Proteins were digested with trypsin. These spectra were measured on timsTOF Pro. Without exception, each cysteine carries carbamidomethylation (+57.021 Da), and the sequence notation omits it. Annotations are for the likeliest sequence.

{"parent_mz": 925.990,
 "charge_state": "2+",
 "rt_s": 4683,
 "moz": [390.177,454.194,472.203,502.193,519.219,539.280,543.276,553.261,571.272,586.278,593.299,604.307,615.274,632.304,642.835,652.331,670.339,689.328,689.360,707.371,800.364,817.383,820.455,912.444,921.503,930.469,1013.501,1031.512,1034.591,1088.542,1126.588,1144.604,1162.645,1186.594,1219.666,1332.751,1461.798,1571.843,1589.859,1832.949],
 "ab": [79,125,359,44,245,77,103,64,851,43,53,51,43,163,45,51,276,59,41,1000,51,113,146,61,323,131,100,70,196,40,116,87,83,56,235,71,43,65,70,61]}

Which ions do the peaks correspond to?
y5 = 539.28, y7 +PA = 707.37, y8 +I = 820.46, y9 +T = 921.50, y10 +I = 1034.59, y11 +Q = 1162.65, y12 +G = 1219.67, y13 +L = 1332.75, y14 +E = 1461.80, y15 +Q = 1589.86, b3 +NFQ = 390.18, b4 +E = 519.22, b5 +L = 632.30, b6 +G = 689.33, b7 +Q = 817.38, b8 +I = 930.47, b9 +T = 1031.51, b10 +I = 1144.60, y7-H2O = 689.36, y15-H2O = 1571.84, b4-NH3 = 502.19, b5-NH3 = 615.27, b7-NH3 = 800.36, b9-H2O = 1013.50, b10-H2O = 1126.59, a5 = 604.31

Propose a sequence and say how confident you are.
NFQELGQITIPAGTFSK, 99%

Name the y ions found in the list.
y5, y7, y8, y9, y10, y11, y12, y13, y14 and y15.

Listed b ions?
b3, b4, b5, b6, b7, b8, b9 and b10.

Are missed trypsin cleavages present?
It has none.

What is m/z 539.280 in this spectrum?
The peak at m/z 539.280 belongs to y5, i.e. the last 5 residues (GTFSK), charge 1+.